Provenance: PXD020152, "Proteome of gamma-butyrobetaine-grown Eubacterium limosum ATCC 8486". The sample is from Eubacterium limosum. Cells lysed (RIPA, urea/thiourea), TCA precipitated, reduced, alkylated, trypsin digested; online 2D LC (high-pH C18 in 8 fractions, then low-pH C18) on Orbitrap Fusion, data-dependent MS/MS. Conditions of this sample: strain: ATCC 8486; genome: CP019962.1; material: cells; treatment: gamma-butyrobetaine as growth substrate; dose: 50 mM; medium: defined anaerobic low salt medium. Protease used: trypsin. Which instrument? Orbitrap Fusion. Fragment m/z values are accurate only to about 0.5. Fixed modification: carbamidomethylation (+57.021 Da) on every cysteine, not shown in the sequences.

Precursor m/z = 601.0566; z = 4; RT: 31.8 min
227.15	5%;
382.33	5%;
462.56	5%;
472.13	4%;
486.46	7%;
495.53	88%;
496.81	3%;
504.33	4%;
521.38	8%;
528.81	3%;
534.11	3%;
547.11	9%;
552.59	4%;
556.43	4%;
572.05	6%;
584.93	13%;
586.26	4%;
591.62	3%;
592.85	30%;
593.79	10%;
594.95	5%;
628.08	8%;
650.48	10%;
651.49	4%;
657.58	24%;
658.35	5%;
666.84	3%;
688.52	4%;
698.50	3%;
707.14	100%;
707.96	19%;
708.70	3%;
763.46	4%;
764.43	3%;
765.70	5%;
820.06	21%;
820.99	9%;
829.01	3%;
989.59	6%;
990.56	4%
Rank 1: N[Deamidated]KDIITNHFDNVPELEFNLK
Estimated probability: 0.80
Identified fragments:
* 707.14 = b12²⁺
* 495.53 = y8²⁺
* 592.85 = y10-H2O²⁺
* 657.58 = b11²⁺
* 820.06 = b14²⁺
* 584.93 = b15³⁺
* 650.48 = y5
* 547.11 = b14³⁺
* 628.08 = b16³⁺
* 521.38 = y4
* 989.59 = y8
* 382.33 = y6²⁺
* 227.15 = b2-NH3
* 990.56 = y8 isotope
* 651.49 = y5 isotope
* 763.46 = y6